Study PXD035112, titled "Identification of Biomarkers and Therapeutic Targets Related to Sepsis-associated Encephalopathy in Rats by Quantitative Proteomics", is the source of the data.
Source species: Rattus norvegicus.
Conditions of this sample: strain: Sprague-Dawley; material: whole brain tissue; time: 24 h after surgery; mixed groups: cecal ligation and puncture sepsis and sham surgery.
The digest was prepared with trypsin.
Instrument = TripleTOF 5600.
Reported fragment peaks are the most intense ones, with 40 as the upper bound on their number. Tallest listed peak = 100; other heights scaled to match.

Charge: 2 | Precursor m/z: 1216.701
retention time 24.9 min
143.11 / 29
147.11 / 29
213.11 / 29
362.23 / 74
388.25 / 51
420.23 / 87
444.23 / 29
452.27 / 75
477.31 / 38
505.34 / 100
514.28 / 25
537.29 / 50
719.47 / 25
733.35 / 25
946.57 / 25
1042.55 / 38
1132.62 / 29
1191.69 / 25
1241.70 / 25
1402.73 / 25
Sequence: [+304.2054]-TVLTGTSVQAQPVLPTDSASR
P(correct): 90%
Theoretical neutral mass: 2431.3225 Da
Matched intensity: 39%
Measured neutral mass: 2431.387 Da
Fragment annotation:
505.34,b2
420.23,y4
1042.55,y10
719.47,b4
946.57,b7-18
733.35,y7
1191.69,b9